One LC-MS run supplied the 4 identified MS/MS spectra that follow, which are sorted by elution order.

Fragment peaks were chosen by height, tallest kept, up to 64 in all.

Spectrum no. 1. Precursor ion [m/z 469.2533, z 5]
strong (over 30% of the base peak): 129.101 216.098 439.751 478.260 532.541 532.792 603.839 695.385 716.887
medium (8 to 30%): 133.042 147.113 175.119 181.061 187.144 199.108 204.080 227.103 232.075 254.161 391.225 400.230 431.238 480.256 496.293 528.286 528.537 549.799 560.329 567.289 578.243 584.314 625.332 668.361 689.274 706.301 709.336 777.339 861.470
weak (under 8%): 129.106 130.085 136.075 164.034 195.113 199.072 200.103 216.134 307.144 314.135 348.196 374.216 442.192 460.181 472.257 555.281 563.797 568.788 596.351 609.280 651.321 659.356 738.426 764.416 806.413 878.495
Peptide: SQPRPESKPESQIPPQRPQR (99%)
Modifications: none | Share of listed intensity explained: 55%
Assigned peaks: 175.12 -> y1; 400.23 -> y3; 391.23 -> y6^2; 878.50 -> y7; 439.75 -> y7^2; 496.29 -> y8^2; 603.84 -> y10^2; 668.36 -> y11^2; 716.89 -> y12^2; 478.26 -> y12^3; 625.33 -> y16^3; 216.10 -> b2; 568.79 -> b10^2; 764.42 -> y6-NH3; 861.47 -> y7-NH3; 431.24 -> y7-NH3^2; 659.36 -> y11-H2O^2; 199.07 -> b2-NH3; 195.11 -> internal PP; 199.11 -> internal PE-CO; 216.13 -> internal SK; 227.10 -> internal PE; 254.16 -> internal PR; 314.14 -> internal PES; 442.19 -> internal PESQ; 480.26 -> internal PRPE; 555.28 -> internal PESQI; 567.29 -> internal PRPES; 695.39 -> internal PRPESK

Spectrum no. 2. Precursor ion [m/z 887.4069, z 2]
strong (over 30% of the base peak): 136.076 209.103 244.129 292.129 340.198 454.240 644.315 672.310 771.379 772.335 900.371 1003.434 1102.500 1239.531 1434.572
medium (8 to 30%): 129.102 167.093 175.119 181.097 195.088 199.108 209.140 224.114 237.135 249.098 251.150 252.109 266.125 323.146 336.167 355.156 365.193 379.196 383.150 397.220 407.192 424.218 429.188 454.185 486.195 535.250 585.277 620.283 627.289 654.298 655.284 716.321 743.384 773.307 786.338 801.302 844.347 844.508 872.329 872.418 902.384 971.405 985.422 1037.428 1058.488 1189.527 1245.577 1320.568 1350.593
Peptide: SGVYQHVTGEMMGGHAI (99%)
Modifications: none | Share of listed intensity explained: 69%
Assigned peaks: 340.20 -> y3; 397.22 -> y4; 454.24 -> y5; 585.28 -> y6; 716.32 -> y7; 902.38 -> y9; 1003.43 -> y10; 1102.50 -> y11; 620.28 -> y12^2; 244.13 -> b3; 407.19 -> b4; 535.25 -> b5; 672.31 -> b6; 771.38 -> b7; 872.42 -> b8; 1058.49 -> b10; 1189.53 -> b11; 1320.57 -> b12; 786.34 -> b15^2; 985.42 -> y10-H2O; 1350.59 -> y13-NH3; 654.30 -> b6-H2O; 655.28 -> b6-NH3; 379.20 -> a4; 644.32 -> a6; 743.38 -> a7; 167.09 -> internal GH-CO; 195.09 -> internal GH; 209.10 -> internal HA; 209.14 -> internal HV-CO; 237.14 -> internal HV; 252.11 -> internal GGH; 266.13 -> internal QH; 292.13 -> internal YQ; 323.15 -> internal GGHA; 365.19 -> internal QHV; 383.15 -> internal MGGH; 429.19 -> internal YQH; 136.08 -> imm. Y

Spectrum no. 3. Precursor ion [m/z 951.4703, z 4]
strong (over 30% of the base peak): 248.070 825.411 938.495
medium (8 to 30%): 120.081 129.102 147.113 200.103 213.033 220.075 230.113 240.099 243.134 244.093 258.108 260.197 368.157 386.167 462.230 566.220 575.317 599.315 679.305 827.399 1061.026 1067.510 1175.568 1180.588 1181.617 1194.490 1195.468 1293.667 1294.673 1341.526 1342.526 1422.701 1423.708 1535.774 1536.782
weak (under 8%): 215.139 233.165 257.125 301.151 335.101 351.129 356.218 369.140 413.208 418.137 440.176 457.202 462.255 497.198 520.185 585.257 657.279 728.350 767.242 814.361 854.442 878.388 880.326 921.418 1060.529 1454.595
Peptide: SC(+57.02)STTDDIKDAFITQAQEQQIELLEIPEHSDIK (90%)
Modifications: carbamidomethylation on C2 | Share of listed intensity explained: 47%
Assigned peaks: 147.11 -> y1; 260.20 -> y2; 462.26 -> y4; 599.32 -> y5; 728.35 -> y6; 825.41 -> y7; 413.21 -> y7^2; 938.50 -> y8; 248.07 -> b2; 335.10 -> b3; 767.24 -> b7; 880.33 -> b8; 1194.49 -> b11; 129.10 -> y1-H2O; 418.14 -> b4-H2O; 220.08 -> a2; 301.15 -> internal TQA; 356.22 -> internal IEL; 368.16 -> internal QEQ-H2O; 386.17 -> internal QEQ; 457.20 -> internal QAQE; 566.22 -> internal PEHSD; 679.31 -> internal PEHSDI; 120.08 -> imm. F

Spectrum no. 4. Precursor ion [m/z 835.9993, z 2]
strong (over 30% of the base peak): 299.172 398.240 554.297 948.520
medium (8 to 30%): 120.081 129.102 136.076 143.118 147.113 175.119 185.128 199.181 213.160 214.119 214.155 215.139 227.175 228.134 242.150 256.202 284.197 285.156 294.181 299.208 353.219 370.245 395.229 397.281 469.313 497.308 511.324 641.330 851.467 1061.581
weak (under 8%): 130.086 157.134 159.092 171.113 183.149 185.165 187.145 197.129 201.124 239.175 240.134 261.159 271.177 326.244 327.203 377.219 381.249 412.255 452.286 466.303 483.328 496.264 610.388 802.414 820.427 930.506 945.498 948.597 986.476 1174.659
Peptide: VGGLAVILPPLSPYFK (99%)
Modifications: none | Share of listed intensity explained: 60%
Assigned peaks: 147.11 -> y1; 294.18 -> y2; 554.30 -> y4; 641.33 -> y5; 851.47 -> y7; 948.52 -> y8; 214.12 -> b3; 327.20 -> b4; 398.24 -> b5; 497.31 -> b6; 610.39 -> b7; 130.09 -> y1-NH3; 930.51 -> y8-H2O; 129.10 -> a2; 299.21 -> a4; 370.25 -> a5; 469.31 -> a6; 228.13 -> internal GGL; 242.15 -> internal GLA; 284.20 -> internal LAV; 299.17 -> internal GGLA; 326.24 -> internal VIL; 395.23 -> internal PPLS; 397.28 -> internal LAVI; 120.08 -> imm. F; 136.08 -> imm. Y

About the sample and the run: The sample analysed here came from Homo sapiens. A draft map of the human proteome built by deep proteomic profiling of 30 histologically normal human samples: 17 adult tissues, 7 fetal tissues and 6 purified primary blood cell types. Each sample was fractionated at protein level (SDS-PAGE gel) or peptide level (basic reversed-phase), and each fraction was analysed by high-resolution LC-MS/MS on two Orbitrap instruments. The sample: clinical group: histologically normal; time: fetal; material: liver; extract: basic reversed-phase peptide fractionation; method: basic reversed-phase fractionation, LTQ Orbitrap Elite; fraction: 05. The fragmentation method was HCD.